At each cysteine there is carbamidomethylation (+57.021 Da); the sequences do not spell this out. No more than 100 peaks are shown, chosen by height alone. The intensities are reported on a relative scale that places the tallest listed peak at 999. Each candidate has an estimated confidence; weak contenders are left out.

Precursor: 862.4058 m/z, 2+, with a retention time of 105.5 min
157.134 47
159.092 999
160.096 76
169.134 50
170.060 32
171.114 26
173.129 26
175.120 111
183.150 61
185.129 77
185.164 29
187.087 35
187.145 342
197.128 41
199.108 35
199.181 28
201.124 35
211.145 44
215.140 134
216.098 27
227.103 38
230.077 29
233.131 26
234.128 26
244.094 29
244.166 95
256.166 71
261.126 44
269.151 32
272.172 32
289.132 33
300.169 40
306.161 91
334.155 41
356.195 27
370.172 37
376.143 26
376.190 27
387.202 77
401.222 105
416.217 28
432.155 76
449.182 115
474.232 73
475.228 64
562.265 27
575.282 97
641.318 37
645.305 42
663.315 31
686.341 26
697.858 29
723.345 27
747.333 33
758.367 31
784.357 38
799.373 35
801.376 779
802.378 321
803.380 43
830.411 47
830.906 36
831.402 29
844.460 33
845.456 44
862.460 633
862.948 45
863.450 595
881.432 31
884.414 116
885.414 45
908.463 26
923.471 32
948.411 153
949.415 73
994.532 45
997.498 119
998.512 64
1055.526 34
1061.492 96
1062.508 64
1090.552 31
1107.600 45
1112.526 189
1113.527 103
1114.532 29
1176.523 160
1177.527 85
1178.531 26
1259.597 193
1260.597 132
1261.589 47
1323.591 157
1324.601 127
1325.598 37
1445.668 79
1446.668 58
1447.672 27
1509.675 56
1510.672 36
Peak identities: 387.202 y3+ +PRD, 474.232 y4+ +S, 575.282 y5+ +T, 801.376 y7+ +PE, 948.411 y8+ +M[Oxidation], 1061.492 y9+ +L, 1176.523 y10+ +D, 1323.591 y11+ +F, 1509.675 y12+ +W, 215.140 b2+ +TL, 401.222 b3+ +W, 663.315 b5+ +FD, 370.172 y3-NH3+, 884.414 y8-CH4SO+, 997.498 y9-CH4SO+, 1112.526 y10-CH4SO+, 1259.597 y11-CH4SO+, 1445.668 y12-CH4SO+, 197.128 b2-H2O+, 645.305 b5-H2O+, 187.145 a2+, 830.411 prec-CH4SO++, 199.108 int PE-CO, 227.103 int PE, 233.131 int LM[Oxidation]-CO, 261.126 int LM[Oxidation], 306.161 int WF-CO, 334.155 int WF, 376.190 int FDL, 449.182 int WFD, 562.265 int LWFD, 159.092 immonium W, 160.096 immonium W isotope, 802.378 y7+ isotope, 803.380 y7+ 2nd isotope, 830.906 prec-CH4SO++ isotope, 831.402 prec-CH4SO++ 2nd isotope, 885.414 y8-CH4SO+ isotope, 949.415 y8+ isotope, 1113.527 y10-CH4SO+ isotope, 1114.532 y10-CH4SO+ 2nd isotope, 1177.527 y10+ isotope, 1178.531 y10+ 2nd isotope, 1260.597 y11-CH4SO+ isotope, 1324.601 y11+ isotope, 1325.598 y11+ 2nd isotope, 1446.668 y12-CH4SO+ isotope, 1447.672 y12-CH4SO+ 2nd isotope, 1510.672 y12+ isotope
Candidate peptides:
1) TLWFDLM[Oxidation]PETSPRD, firm, 99%
Mods: oxidation on M7
Elemental formula: C77H114N18O25S
Theoretical neutral mass: 1722.7923 Da
Intensity explained: 64%
Cleavages seen: 9 of 13
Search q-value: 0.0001
Observed mass: 1722.797 Da

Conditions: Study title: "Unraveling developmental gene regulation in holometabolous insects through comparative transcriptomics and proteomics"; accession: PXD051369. The sample was taken from Bombyx mori. Experimental condition: material: whole animal; time: pupa, day 3 post-pupation; stage: pupa. For digestion, trypsin was used. Fragment spectra were generated by HCD and measured on Orbitrap Exploris 480.